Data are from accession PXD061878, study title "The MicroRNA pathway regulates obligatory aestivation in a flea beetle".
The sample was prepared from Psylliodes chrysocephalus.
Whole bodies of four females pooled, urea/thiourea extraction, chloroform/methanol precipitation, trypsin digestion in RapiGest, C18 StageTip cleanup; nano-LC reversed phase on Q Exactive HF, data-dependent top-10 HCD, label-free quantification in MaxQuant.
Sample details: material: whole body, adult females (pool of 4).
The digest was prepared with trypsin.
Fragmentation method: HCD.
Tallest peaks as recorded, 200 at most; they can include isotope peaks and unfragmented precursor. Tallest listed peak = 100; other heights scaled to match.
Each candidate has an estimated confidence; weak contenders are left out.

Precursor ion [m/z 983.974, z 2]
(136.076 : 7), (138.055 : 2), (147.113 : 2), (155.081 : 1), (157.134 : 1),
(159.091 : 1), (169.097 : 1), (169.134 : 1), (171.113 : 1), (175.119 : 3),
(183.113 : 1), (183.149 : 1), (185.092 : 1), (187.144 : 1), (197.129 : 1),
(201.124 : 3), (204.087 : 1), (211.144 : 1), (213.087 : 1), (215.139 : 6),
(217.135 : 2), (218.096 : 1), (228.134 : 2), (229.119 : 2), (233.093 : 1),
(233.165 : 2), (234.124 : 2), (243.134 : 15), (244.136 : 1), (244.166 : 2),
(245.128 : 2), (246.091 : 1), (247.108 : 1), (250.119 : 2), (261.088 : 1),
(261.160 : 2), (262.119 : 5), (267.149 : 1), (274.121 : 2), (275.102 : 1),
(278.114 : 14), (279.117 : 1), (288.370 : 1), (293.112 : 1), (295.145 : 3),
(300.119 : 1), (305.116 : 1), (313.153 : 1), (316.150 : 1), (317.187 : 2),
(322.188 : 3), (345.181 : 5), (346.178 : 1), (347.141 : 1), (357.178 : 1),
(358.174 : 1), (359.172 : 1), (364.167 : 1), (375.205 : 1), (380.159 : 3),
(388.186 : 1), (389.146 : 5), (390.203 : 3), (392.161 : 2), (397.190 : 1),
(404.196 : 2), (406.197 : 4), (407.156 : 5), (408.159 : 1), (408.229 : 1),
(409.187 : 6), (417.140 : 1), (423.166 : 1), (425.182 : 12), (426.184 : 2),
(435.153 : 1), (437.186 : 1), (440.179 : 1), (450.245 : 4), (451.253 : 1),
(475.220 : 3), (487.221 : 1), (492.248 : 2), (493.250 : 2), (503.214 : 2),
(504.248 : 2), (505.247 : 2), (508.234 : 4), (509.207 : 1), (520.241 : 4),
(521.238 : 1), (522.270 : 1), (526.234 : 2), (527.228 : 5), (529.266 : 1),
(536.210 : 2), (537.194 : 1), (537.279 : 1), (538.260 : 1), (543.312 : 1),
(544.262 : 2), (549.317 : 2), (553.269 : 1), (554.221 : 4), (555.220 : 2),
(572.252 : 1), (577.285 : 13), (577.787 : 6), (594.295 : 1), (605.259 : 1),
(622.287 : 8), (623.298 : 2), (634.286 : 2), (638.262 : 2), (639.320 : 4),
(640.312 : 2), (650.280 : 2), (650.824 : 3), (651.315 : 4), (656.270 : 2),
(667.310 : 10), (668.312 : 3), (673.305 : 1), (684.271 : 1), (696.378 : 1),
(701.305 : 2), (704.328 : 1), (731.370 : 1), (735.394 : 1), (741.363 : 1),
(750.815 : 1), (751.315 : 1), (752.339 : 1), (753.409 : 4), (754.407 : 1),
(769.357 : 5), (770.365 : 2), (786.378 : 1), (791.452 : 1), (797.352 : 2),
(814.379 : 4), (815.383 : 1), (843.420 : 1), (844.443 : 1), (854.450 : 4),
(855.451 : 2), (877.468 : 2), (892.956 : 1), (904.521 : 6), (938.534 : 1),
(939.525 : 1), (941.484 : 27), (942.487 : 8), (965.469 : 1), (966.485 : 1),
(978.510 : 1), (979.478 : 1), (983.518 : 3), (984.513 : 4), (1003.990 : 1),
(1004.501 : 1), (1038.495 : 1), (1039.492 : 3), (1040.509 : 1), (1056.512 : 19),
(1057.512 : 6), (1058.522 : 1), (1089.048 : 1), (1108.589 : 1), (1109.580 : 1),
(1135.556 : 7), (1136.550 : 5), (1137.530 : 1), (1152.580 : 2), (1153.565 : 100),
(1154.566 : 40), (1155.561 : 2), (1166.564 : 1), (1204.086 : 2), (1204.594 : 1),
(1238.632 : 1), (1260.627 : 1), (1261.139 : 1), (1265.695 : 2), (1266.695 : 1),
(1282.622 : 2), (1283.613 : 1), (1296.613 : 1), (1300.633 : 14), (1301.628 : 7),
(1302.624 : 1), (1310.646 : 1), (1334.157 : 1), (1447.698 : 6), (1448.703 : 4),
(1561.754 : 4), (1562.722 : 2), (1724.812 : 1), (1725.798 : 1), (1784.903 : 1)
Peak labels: y1 = 175.119; y2 = 322.188; y3 = 450.245; y4 = 549.317; y5 = 696.378; y6 = 753.409; y7 = 854.450; y8 = 941.484; y9 = 1056.512; y10 = 1153.565; y10++ = 577.285; y11 = 1300.633; y11++ = 650.824; y12 = 1447.698; y13 = 1561.754; y14 = 1724.812; b2 = 243.134; b3 = 406.197; b4 = 520.241; b5 = 667.310; b6 = 814.379; y9-H2O = 1038.495; y9-NH3 = 1039.492; y10-H2O = 1135.556; y11-H2O = 1282.622; b3-H2O = 388.186; b4-NH3 = 503.214; b5-NH3 = 650.280; b6-NH3 = 797.352; a2 = 215.139; a4 = 492.248; a6 = 786.378; internal-PN(deam)-CO = 185.092; internal-PN(deam) = 213.087; internal-FP-CO = 217.135; internal-VQ = 228.134; internal-NF-CO = 234.124; internal-FP = 245.128; internal-YN-CO = 250.119; internal-NF = 262.119; internal-FF-CO = 267.149; internal-EY-H2O = 275.102; internal-YN = 278.114; internal-EY = 293.112; internal-FF = 295.145; internal-PN(deam)S = 300.119; internal-FVQ = 375.205; internal-EYN-H2O = 389.146; internal-EYN = 407.156; internal-NFF = 409.187; internal-YNF = 425.182; internal-FVQF = 522.270; internal-EYNF = 554.221; internal-YNFF = 572.252; internal-PN(deam)STGF = 605.259; imm(Y) = 136.076; b2 13C = 244.136; internal-YN 13C = 279.117; internal-EYN 13C = 408.159; internal-YNF 13C = 426.184; y3 13C = 451.253; internal-EYNF 13C = 555.220; y10++ 13C = 577.787; b5 13C = 668.312; y6 13C = 754.407; b6 13C = 815.383; y7 13C = 855.451; y8 13C = 942.487; y9 13C = 1057.512; y9 13C2 = 1058.522; y10-H2O 13C = 1136.550; y10 13C = 1154.566; y10 13C2 = 1155.561; y11 13C = 1301.628; y11 13C2 = 1302.624; y12 13C = 1448.703
Ranked matches:
  LEYNFFPN(deam)STGFVQFR - 99%
Protein: Farnesoic acid O-methyl transferase domain-containing protein (PSYICH_LOCUS7491, A0A9P0CVC4)
Taxon: Psylliodes chrysocephalus
Measured neutral mass: 1965.933 Da